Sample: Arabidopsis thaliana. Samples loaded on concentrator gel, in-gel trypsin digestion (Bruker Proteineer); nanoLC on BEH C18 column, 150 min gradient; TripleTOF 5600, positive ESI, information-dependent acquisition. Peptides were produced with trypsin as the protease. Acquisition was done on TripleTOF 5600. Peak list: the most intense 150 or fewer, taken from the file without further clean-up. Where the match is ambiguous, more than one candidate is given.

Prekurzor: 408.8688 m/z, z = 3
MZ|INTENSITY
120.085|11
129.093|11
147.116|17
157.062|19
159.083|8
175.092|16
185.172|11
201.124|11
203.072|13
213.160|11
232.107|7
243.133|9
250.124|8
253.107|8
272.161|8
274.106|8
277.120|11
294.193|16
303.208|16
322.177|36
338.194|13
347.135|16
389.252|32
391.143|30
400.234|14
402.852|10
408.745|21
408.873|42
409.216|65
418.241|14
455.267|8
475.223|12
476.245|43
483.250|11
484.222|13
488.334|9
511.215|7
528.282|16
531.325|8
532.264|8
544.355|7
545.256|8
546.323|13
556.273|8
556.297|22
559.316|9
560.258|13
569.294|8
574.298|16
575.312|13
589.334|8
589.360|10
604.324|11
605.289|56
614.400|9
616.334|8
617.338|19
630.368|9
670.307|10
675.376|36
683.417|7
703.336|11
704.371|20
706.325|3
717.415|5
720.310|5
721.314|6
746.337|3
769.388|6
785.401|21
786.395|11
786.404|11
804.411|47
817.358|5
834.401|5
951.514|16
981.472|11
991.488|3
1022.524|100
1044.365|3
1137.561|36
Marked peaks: 147.12: y1, 303.21: y3, 418.24: y4, 546.32: y5, 675.38: y6, 338.19: y6(2+), 804.41: y7, 476.25: y8(2+), 1022.52: y9, 1137.56: y10, 274.11: b3, 402.85: parent-H2O(3+), 120.09: Imm-F
Assignment: SDAFEEKDGVK (very high)
Modifications: none | Monoisotopic mass: 1223.5670 Da | Share of listed intensity explained: 28% | Cleavages seen: 9 of 10